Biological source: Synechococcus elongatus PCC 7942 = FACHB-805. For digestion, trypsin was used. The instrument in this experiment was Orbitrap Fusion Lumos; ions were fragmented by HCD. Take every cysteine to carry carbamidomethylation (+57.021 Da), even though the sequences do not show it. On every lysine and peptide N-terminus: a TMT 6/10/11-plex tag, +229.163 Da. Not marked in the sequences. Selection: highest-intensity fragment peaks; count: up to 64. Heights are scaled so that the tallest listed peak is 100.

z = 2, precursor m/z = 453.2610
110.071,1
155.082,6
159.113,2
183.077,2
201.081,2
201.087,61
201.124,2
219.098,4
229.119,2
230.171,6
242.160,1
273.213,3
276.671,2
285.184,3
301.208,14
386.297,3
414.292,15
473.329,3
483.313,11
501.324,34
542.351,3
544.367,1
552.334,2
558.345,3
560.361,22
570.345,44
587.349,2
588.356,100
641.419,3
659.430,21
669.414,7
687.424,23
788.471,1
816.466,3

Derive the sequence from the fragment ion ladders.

The neutral mass calculated from the precursor m/z 453.2610 and charge 2+ is 904.507 Da.

b series from the N-terminal end, starting value H+ (1.007):
b1 301.208: +300.201 = A with the terminal +229.16
b2 414.292: +113.084 = L/I
b3 501.324: +87.032 = S
b4 588.356: +87.032 = S
b5 687.424: +99.068 = V
b6 816.466: +129.042 = E
Gap between the last b ion and the whole peptide (MH+, less water): 71.04 = A

Sequence matched: ALSSVEA (theoretical mass 904.507 Da). The steps do not tell L from I, so the letters chosen there are not shown by the ladders.

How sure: 0.99
Labelled peaks:
mz,ion
201.087,y2-H2O
201.124,internal LS
219.098,y2
229.119,internal VE
230.171,intact tag
273.213,a1
301.208,b1
386.297,a2
414.292,b2
473.329,a3
483.313,b3-H2O
501.324,b3
560.361,a4
570.345,b4-H2O
588.356,b4
659.430,a5
669.414,b5-H2O
687.424,b5
788.471,a6
816.466,b6